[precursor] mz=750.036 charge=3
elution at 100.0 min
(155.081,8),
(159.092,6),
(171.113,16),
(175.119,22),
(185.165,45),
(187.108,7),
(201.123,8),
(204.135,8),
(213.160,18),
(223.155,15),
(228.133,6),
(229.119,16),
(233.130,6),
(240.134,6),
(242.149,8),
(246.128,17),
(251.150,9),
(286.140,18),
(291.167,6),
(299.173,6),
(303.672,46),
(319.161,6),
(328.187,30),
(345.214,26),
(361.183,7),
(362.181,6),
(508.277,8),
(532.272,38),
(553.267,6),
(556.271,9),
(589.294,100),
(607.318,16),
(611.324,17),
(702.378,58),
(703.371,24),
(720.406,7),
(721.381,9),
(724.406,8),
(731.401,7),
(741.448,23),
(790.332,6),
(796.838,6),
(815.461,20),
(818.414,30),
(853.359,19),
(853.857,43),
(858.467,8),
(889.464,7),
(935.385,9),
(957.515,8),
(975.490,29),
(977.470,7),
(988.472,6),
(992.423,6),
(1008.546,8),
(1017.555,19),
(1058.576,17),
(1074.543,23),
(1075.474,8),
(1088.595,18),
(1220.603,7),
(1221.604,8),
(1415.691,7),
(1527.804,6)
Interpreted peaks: y2 +GK 204.135 | y3 +S 291.167 | y6 +PSG 532.272 | y7 +G 589.294 | y8 +I 702.378 | y9 +I 815.461 | y10 +C[Carbamidomethyl] 975.490 | b2 +GI 171.113 | b3 +D 286.140 | b10 1075.474 | y2-NH3 187.108 | internal-IDV 328.187
Candidates, best first:
1) GIDVQFNEGDVVC[Carbamidomethyl]IIGPSGSGK	99%
Modifications: carbamidomethylation on C13
Elemental formula: C96H154N26O34S
Calculated mass: 2247.0841 Da
Bond coverage: 10 of 21
From protein: Amino acid ABC transporter ATP-binding protein (IGS65_004090, A0AAX1K593)
Protein positions: 23-44
Protein's organism: Streptococcus mutans

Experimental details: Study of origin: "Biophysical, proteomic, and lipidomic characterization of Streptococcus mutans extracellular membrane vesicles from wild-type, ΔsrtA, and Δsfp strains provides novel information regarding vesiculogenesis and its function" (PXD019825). Material from Streptococcus mutans serotype C was analysed. Conditions of this sample: material: cytoplasmic membrane; medium: Terleckyj defined medium; genotype: wild type. The peptides result from digestion with trypsin. MS used: Q Exactive HF.